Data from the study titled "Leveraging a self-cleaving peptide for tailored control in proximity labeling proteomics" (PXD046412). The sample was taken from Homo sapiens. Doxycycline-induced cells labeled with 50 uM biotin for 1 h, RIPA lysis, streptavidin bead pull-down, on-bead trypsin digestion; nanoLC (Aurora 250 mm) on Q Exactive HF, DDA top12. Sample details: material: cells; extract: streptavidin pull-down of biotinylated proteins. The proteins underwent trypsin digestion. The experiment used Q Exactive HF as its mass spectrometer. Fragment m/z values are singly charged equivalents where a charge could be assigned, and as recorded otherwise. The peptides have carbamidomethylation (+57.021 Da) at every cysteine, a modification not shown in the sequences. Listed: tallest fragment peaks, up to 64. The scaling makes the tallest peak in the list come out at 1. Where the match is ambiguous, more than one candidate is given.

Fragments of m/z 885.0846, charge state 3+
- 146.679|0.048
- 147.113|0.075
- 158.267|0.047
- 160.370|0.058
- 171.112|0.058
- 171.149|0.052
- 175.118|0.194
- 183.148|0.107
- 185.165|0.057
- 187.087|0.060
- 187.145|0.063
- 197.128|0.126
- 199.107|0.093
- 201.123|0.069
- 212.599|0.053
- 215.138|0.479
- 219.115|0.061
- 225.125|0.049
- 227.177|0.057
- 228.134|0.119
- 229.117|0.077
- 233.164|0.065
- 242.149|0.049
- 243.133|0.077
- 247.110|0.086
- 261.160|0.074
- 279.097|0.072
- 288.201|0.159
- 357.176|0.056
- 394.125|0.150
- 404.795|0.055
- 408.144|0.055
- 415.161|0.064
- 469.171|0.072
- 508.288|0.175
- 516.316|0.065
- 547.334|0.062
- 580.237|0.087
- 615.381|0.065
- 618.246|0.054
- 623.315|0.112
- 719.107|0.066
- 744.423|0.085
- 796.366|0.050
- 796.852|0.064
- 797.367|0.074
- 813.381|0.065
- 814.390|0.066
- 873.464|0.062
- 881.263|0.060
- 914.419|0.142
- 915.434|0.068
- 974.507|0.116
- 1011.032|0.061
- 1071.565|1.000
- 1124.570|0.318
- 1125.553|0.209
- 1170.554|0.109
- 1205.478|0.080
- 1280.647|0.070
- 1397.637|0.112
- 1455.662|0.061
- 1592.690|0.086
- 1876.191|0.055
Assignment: EIYDDLQALHTDDPLTW[Trp->Kynurenin]DYVAR, probability 40%
Precursor neutral mass: 2652.232 Da
Peak annotations:
y1 175.118
y4 508.288
y5 623.315
y6 813.381
y7 914.419
y9 1124.570
y12 1455.662
b2 243.133
y6-NH3 796.366
b2-H2O 225.125
b5-H2O 618.246
b12-NH3 1397.637
a2 215.138
internal-DLQ 357.176
internal-YDD 394.125
internal-W[Trp->Kynurenin]DY 469.171
y6 iso1 814.390